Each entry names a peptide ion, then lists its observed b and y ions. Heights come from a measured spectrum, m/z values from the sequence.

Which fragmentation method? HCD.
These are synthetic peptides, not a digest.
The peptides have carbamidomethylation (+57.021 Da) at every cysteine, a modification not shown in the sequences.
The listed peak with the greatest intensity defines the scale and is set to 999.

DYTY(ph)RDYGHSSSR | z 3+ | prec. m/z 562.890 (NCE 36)
* 175.119,220 [y1]
* 262.151,40 [y2]
* 279.098,100 [b2]
* 287.141,420 [y5(2+)]
* 315.651,180 [y6(2+)]
* 349.183,210 [y3]
* 397.183,180 [y7(2+)]
* 436.215,999 [y4]
* 532.747,80 [y9(2+)]
* 573.274,200 [y5]
* 626.227,20 [b9(2+)]
* 630.295,220 [y6]
* 654.262,250 [y10(2+)]
* 704.786,909 [y11(2+)]
* 779.276,140 [b5]
* 786.317,40 [y12(2+)]
* 793.359,160 [y7]
* 894.303,290 [b6]
* 908.386,90 [y8]
* 1057.366,40 [b7]
* 1114.388,170 [b8]

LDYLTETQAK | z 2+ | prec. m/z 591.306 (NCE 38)
* 147.113,150 [y1]
* 218.150,350 [y2]
* 229.118,939 [b2]
* 346.208,200 [y3]
* 392.182,340 [b3]
* 447.256,709 [y4]
* 576.299,270 [y5]
* 677.346,999 [y6]
* 790.430,340 [y7]
* 953.494,160 [y8]
* 1068.521,110 [y9]

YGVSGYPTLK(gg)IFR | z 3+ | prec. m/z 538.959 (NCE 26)
* 175.119,60 [y1]
* 221.092,400 [b2]
* 320.160,120 [b3]
* 322.187,130 [y2]
* 339.208,60 [y4(2+)]
* 395.750,110 [y5(2+)]
* 407.193,70 [b4]
* 435.271,190 [y3]
* 446.274,10 [y6(2+)]
* 464.214,120 [b5]
* 494.801,999 [y7(2+)]
* 576.332,120 [y8(2+)]
* 590.803,10 [b10(2+)]
* 604.843,90 [y9(2+)]
* 627.277,140 [b6]
* 648.359,549 [y10(2+)]
* 677.409,320 [y4]
* 697.893,190 [y11(2+)]
* 724.330,20 [b7]
* 726.404,330 [y12(2+)]
* 790.493,140 [y5]
* 825.378,50 [b8]
* 891.541,110 [y6]
* 938.462,20 [b9]
* 988.594,569 [y7]
* 1151.657,10 [y8]
* 1208.679,20 [y9]

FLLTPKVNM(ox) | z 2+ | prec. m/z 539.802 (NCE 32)
* 166.053,150 [y1]
* 261.160,699 [b2]
* 280.096,90 [y2]
* 302.660,60 [y5(2+)]
* 353.184,20 [y6(2+)]
* 374.244,50 [b3]
* 379.165,70 [y3]
* 475.292,30 [b4]
* 507.260,90 [y4]
* 604.312,999 [y5]
* 705.360,420 [y6]
* 818.444,460 [y7]
* 931.528,40 [y8]